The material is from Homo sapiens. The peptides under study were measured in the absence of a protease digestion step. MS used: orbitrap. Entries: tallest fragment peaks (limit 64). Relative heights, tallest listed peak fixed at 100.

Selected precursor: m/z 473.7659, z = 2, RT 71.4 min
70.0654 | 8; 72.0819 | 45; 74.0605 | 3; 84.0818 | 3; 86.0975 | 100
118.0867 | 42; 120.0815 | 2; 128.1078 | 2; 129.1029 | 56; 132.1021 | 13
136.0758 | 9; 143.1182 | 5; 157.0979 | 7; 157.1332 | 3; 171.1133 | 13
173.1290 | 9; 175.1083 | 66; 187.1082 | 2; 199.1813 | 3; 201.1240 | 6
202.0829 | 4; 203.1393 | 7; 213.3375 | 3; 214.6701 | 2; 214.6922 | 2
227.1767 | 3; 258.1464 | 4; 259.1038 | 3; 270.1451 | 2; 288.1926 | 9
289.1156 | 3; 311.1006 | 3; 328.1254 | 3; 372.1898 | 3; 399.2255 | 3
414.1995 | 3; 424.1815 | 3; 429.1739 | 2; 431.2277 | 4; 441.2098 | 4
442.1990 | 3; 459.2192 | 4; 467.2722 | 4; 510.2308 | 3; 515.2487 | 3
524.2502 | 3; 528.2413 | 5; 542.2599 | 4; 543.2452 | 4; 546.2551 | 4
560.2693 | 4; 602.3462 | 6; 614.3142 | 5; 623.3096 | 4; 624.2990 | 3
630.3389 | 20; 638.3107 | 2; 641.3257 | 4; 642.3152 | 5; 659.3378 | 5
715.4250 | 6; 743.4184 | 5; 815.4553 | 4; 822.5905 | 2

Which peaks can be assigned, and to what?
y1 = 118.0867, y2 = 175.1083, y3 = 288.1926, b2 = 258.1464, b5 = 560.2693, b6 = 659.3378, y2-H2O = 157.0979, b4-H2O = 414.1995, b5-H2O = 542.2599, b5-NH3 = 543.2452, b6-H2O = 641.3257, b6-NH3 = 642.3152, internal LG-CO = 143.1182, internal LG = 171.1133, V immonium = 72.0819, K-NH3 immonium = 84.0818, L/I immonium = 86.0975

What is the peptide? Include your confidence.
KESSQVLGV
Confidence: 99%
Alternatives: none found

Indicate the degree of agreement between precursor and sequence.
Compared with the calculated m/z (473.7638), the error amounts to +4.4 ppm.

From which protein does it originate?
Ankyrin repeat domain-containing protein 35 (ANKRD35, Q8N283), residues 465 to 473.